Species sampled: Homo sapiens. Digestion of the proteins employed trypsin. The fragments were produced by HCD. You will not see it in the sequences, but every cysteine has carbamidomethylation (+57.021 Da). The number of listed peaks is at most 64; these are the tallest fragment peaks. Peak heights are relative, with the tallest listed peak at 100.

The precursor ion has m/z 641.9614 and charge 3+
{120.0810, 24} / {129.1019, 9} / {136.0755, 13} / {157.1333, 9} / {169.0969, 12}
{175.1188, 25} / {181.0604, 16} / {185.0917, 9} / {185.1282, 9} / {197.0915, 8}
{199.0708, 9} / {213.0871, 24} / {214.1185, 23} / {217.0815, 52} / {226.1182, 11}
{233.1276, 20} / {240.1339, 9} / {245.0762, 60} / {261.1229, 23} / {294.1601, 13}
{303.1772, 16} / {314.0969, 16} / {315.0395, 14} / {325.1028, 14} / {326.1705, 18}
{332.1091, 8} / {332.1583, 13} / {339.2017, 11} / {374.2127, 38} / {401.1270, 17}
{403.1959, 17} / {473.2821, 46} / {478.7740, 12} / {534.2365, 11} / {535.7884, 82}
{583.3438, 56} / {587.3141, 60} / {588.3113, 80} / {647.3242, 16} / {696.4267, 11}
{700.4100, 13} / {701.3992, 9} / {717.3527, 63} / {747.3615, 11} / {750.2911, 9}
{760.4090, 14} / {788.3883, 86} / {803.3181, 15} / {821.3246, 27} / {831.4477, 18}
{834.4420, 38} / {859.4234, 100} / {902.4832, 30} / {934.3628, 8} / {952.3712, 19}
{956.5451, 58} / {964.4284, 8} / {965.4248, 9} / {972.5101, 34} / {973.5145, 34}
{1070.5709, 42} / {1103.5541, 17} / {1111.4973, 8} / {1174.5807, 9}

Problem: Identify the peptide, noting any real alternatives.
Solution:
1. DESSPYAAMLAAQ(deam)DVAQR, secure

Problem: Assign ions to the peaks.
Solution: {"y1": 175.1188, "y2": 303.1772, "y3": 374.2127, "y4": 473.2821, "y5": 588.3113, "y6": 717.3527, "y7": 788.3883, "y8": 859.4234, "y9": 972.5101, "y10": 1103.5541, "y11": 1174.5807, "b2": 245.0762, "b3": 332.1091, "b7": 750.2911, "b8": 821.3246, "b9": 952.3712, "b3-18": 314.0969, "b4-18": 401.1270, "b8-18": 803.3181, "b9-18": 934.3628, "a2": 217.0815, "internal LA-28": 157.1333, "internal SP": 185.0917, "internal LA": 185.1282, "internal PY-28": 233.1276, "internal PY": 261.1229, "internal PYA": 332.1583, "internal PYAA": 403.1959, "internal PYAAM": 534.2365, "internal PYAAML": 647.3242, "imm. Y": 136.0755, "y9 iso1": 973.5145}

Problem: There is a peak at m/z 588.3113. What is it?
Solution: The ion at m/z 588.3113 is y5, corresponding to the last 5 residues (DVAQR), charge 1+.

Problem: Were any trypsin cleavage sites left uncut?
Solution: Zero.

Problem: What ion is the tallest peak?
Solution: m/z 859.4234 is labelled y8, which refers to the last 8 residues (AAQDVAQR), charge 1+.